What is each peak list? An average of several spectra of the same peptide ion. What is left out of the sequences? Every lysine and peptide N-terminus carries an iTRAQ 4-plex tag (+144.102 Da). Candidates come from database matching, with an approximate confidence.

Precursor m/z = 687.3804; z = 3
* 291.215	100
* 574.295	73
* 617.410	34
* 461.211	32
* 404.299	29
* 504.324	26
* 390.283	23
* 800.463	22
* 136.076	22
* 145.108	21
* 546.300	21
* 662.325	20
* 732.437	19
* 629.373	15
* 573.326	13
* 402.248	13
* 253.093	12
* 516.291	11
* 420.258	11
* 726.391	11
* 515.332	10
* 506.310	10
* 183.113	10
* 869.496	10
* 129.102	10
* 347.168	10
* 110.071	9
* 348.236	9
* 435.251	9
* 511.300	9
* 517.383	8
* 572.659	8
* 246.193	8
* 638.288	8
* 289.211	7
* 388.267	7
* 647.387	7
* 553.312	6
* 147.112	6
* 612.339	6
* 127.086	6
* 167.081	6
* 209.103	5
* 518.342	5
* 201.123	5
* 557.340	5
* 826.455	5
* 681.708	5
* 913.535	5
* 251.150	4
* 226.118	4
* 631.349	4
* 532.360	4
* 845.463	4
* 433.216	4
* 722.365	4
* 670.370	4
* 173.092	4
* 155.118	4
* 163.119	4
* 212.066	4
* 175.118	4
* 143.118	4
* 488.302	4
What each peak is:
| m/z | ion |
|---|---|
| 110.071 | imm. H |
| 136.076 | imm. Y |
| 145.108 | intact tag |
| 253.093 | int DH |
| 291.215 | y1 |
| 347.168 | b2 |
| 390.283 | y2 |
| 433.216 | a3 |
| 435.251 | y6 2+ |
| 461.211 | b3 |
| 504.324 | y3 |
| 546.300 | a4 |
| 574.295 | b4 |
| 617.410 | y4 |
| 681.708 | precursor-NH3 3+ |
| 722.365 | b11 2+ |
| 732.437 | y5 |
| 800.463 | b6 |
| 869.496 | y6 |
Rank 1: SDNIILLYDHDLNVK [very strong, 99%]
PTMs: only the fixed ones
Formula: C87[13C]6H150N22[15N]2O28
Bonds covered: 10 of 14

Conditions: The sample analysed here came from Plasmodium falciparum. Spectra were acquired by HCD fragmentation.